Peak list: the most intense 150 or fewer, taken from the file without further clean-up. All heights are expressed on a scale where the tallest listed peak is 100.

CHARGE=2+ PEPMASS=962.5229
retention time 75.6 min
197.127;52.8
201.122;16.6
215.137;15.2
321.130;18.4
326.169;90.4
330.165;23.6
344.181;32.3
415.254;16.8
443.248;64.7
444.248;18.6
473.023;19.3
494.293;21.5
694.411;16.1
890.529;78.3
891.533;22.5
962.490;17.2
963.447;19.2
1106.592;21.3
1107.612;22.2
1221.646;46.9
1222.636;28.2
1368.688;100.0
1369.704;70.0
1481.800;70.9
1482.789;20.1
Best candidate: ITEVIFDSEPVSISFLK
Probability correct: 99%
Molecular formula: C90H142N18O28 | Calculated mass: 1923.0241 Da | Error: +3.7 ppm | Cleavages seen: 9 of 16 | Protein match: RHO1 GDP-GTP exchange protein 2 (ROM2, P51862) | Position in protein: 1191-1207 | Neutral mass: 1923.031 Da | Residues the ladder does not order: I1-T2, S8-E9, P10-V11, S12-I13, S14-K17
Annotation:
197.127 b2-18
201.122 int SI
215.137 b2
326.169 b3-18
330.165 int TEV
344.181 b3
415.254 a4
443.248 b4
444.248 b4+i
494.293 y4
694.411 y6
890.529 y8
891.533 y8+i
1106.592 y10
1221.646 y11
1368.688 y12
1481.800 y13

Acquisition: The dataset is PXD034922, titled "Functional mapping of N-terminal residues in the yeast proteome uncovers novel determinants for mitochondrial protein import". Species sampled: Saccharomyces cerevisiae. Experimental condition: strain: BY4741; material: cells; genotype: NAT3-protein A tagged; treatment: bait Nat3p (NatB); extract: IgG affinity purification of translating ribosomes (sel-TRAP). Digestion of the proteins employed trypsin. Fragment spectra were generated by HCD and measured on Q Exactive.